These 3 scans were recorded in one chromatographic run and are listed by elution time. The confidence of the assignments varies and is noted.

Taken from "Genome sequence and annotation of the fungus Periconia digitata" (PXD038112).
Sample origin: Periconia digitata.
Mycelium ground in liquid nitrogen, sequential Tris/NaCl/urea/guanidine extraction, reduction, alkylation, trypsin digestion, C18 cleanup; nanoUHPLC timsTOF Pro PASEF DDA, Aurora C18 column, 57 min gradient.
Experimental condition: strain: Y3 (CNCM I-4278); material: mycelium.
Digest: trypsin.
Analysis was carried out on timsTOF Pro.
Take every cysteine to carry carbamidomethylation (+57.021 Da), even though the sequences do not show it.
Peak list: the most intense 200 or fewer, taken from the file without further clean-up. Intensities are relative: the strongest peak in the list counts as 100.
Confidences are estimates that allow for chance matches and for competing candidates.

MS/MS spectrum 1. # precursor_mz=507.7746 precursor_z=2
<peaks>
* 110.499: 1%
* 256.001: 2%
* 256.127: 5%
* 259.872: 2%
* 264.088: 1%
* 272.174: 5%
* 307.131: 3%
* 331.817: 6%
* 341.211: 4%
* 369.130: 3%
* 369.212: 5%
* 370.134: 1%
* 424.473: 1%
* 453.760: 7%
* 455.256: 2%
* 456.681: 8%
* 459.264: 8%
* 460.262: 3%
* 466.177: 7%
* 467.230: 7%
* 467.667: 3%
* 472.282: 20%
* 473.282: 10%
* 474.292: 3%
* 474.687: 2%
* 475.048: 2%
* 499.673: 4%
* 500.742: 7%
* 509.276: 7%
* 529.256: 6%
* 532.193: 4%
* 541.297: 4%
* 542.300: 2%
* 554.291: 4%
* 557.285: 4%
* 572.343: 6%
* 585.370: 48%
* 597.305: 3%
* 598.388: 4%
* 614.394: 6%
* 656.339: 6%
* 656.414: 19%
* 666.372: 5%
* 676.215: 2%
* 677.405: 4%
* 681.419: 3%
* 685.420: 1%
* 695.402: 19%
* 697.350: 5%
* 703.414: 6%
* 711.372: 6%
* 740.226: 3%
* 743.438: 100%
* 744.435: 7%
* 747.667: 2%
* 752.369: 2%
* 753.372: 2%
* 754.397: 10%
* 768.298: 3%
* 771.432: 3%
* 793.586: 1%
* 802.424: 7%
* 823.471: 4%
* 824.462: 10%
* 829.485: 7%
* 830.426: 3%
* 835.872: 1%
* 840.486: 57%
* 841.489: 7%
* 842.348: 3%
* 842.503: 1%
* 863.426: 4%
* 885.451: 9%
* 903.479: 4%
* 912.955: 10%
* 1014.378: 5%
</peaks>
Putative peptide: SSPSALPSLR
Estimated confidence: 0.99
Alternatives: nothing close
Fragment assignments:
ion	m/z
y4	472.28
y5	585.37
y6	656.41
y7	743.44
y8	840.49
y4-17	455.26
y8-17	823.47
internal-PSA	256.13
internal-PSAL	369.21
y4 iso1	473.28
y7 iso1	744.44
y8 iso1	841.49

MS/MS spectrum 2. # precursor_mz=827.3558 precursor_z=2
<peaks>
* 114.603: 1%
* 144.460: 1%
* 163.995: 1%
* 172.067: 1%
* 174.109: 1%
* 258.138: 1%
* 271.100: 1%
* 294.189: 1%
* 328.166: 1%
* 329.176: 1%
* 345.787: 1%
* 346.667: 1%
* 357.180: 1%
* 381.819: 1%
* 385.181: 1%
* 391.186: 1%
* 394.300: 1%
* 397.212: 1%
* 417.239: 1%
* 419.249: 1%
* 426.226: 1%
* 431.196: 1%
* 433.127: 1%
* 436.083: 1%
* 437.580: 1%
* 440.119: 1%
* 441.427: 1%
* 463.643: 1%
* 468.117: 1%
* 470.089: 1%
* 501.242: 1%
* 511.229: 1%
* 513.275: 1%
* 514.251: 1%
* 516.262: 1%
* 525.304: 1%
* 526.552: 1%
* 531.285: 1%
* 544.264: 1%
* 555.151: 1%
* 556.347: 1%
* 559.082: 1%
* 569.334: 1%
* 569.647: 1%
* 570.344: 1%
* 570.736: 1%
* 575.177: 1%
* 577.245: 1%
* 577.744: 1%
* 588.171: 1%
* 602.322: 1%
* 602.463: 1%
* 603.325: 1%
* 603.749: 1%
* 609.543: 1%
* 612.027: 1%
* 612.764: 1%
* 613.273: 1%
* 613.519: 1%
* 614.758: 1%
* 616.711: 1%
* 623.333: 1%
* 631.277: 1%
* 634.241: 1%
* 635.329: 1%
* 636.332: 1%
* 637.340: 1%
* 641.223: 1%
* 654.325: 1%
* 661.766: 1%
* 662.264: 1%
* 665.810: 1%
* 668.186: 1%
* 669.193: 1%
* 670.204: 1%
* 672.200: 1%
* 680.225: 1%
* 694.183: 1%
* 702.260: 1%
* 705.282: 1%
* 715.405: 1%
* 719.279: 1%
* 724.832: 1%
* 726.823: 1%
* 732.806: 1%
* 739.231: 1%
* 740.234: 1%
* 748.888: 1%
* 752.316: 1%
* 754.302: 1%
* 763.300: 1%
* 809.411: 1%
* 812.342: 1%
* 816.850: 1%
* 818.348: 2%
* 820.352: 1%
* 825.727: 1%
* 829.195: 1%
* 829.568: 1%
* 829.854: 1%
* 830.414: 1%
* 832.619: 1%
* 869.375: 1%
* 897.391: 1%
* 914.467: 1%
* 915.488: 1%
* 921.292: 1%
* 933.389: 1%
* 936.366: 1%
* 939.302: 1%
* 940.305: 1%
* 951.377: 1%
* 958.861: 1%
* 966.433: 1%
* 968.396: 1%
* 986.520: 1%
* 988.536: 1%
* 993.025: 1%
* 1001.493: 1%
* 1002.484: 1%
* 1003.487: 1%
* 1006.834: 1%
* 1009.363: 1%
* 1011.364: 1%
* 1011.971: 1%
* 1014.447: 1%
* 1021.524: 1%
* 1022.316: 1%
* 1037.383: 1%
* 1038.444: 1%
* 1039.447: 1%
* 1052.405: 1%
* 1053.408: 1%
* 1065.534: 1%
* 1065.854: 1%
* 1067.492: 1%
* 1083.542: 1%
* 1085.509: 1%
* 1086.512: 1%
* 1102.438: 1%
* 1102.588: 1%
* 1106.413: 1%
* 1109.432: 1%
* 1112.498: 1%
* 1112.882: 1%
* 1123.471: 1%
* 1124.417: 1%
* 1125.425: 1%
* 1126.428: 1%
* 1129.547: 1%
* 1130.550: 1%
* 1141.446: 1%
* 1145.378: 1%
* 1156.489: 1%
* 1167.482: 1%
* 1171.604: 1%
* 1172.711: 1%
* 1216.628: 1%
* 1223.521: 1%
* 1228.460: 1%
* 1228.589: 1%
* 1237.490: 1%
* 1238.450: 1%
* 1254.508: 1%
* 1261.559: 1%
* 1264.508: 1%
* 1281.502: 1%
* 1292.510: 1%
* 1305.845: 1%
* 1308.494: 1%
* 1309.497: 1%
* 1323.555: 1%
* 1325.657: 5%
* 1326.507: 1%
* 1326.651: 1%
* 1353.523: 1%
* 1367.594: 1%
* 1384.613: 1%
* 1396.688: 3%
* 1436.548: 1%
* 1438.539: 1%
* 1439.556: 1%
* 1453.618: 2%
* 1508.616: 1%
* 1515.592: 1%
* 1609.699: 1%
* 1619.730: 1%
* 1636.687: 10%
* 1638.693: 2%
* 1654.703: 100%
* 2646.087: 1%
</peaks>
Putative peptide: SNLDANAAELANAQAK with an iron(III) ion in place of three protons (+52.911 Da) (unlocalised)
Estimated confidence: 0.40
Alternatives: nothing close
Fragment assignments:
ion	m/z
y4	417.24
y5	531.29
y6	602.32
y7	715.41
y9	915.49
y10	986.52
y12	1171.60
y14^2	726.82
b6	668.19
b7	739.23
b9	939.30
b10	1052.41
b12	1237.49
b13	1308.49
b14	1436.55
y3-17	329.18
y11-17	1083.54
y13-17^2	661.77
b9-18	921.29
b11-17	1106.41
prec-18^2	818.35
y6 iso1	603.33
b7 iso1	740.23
b9 iso1	940.31
b10 iso1	1053.41
b13 iso1	1309.50

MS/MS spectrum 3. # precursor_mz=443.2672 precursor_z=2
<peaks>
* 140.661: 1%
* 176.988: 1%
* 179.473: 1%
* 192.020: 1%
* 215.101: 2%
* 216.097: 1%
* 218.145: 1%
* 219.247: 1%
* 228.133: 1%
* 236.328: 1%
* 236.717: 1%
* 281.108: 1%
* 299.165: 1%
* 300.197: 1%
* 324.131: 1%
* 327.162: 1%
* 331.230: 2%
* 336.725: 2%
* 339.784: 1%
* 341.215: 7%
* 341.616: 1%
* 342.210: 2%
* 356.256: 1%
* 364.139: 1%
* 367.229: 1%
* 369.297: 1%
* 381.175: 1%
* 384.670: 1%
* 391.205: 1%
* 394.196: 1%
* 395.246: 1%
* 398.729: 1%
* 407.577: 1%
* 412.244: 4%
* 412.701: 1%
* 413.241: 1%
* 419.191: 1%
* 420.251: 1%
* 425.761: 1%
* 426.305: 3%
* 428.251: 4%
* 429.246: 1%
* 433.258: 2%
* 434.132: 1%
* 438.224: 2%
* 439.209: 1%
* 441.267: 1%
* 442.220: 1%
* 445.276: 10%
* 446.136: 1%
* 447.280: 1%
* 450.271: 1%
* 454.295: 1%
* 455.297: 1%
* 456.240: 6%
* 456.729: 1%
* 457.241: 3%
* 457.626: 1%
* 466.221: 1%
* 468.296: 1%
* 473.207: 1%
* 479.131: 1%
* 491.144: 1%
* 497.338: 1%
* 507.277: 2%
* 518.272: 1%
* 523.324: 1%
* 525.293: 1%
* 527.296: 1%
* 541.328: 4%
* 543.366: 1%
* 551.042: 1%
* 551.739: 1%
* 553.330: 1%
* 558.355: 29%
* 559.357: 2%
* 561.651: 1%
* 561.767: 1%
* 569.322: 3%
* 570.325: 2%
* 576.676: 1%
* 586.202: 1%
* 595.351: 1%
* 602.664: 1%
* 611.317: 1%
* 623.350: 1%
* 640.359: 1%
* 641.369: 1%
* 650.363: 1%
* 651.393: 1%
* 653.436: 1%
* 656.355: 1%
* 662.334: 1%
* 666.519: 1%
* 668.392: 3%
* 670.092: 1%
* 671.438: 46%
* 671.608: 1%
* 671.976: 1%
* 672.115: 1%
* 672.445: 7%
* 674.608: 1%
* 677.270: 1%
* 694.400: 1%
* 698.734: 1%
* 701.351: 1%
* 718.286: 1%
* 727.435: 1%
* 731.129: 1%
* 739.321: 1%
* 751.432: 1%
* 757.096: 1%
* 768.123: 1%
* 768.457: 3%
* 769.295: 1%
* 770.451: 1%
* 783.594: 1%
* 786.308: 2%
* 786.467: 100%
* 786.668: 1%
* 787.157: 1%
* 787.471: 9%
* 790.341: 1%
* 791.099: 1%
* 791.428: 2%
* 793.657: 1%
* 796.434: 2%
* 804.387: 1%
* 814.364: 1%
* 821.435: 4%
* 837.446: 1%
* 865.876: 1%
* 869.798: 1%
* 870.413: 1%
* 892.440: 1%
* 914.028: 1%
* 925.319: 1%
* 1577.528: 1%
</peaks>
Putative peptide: VDLLNIAK
Estimated confidence: 0.99
Alternatives: nothing close
Fragment assignments:
ion	m/z
y2	218.15
y3	331.23
y4	445.28
y5	558.36
y6	671.44
y7	786.47
b2	215.10
b4	441.27
b6	668.39
y4-17	428.25
y5-17	541.33
y7-18	768.46
internal-LN	228.13
internal-LLN	341.22
internal-LLNI	454.30
internal-DLLN	456.24
internal-LLNI iso1	455.30
internal-DLLN iso1	457.24
y5 iso1	559.36
y7 iso1	787.47